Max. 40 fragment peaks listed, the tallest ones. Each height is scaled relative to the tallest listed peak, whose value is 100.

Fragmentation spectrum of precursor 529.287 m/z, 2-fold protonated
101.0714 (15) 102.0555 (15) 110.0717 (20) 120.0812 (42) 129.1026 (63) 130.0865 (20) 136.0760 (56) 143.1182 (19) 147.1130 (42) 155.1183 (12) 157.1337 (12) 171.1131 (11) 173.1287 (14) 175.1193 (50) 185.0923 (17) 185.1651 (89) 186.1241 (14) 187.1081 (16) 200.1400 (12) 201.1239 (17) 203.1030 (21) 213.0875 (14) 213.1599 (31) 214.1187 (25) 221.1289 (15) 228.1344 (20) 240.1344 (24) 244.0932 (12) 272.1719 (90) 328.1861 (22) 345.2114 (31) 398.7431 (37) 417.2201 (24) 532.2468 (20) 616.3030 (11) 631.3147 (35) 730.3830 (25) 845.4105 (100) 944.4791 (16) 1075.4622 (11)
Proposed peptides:
* IVDVVDQNR (prob. 0.99)
Modifications: none | Matched intensity: 37% | Neutral mass: 1056.559 Da | Cleavage: one end was not made by the enzyme
Identified fragments: y1 at 175.1193, y3 at 417.2201, y4 at 532.2468, y5 at 631.3147, y6 at 730.3830, y7 at 845.4105, y8 at 944.4791, b2 at 213.1599, b3 at 328.1861, a2 at 185.1651, Imm-Q at 101.0714

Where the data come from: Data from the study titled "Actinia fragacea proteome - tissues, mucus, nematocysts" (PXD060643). The material is from Actinia fragacea. Sample details: extract: SDT buffer protein extract, trypsin digest. Enzyme: trypsin. Instrument used: Q Exactive HF. Fragmentation used: HCD.